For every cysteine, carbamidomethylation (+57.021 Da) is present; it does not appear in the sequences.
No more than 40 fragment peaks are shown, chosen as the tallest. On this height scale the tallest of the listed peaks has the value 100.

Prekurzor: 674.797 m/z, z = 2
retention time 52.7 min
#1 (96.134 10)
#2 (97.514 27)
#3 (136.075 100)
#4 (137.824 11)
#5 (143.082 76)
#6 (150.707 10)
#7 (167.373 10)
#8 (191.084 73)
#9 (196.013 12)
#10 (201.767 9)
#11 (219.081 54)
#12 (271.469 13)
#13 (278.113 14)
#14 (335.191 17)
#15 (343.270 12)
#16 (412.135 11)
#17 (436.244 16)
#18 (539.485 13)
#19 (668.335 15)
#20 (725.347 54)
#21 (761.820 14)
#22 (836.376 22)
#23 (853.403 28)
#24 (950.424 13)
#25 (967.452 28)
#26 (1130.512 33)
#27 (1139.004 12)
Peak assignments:
y3	335.19
y4	436.24
y6	668.34
y7	725.35
y8	853.40
y9	967.45
y10	1130.51
b2	219.08
y8-NH3	836.38
y9-NH3	950.42
a2	191.08
YN internal	278.11
immonium Y	136.08
Leading candidate: SMYNQGTMTSTK (prob. 99%)
Modifications: none
Chemical formula: C54H89N15O21S2
Monoisotopic mass: 1347.5799 Da
Intensity explained: 66%
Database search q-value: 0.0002
Observed mass: 1347.579 Da

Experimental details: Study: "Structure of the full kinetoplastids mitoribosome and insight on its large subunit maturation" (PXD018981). The study's record names Leishmania tarentolae and Trypanosoma cruzi cruzi. Cleaved with trypsin. Mass spectrometer used: Q Exactive.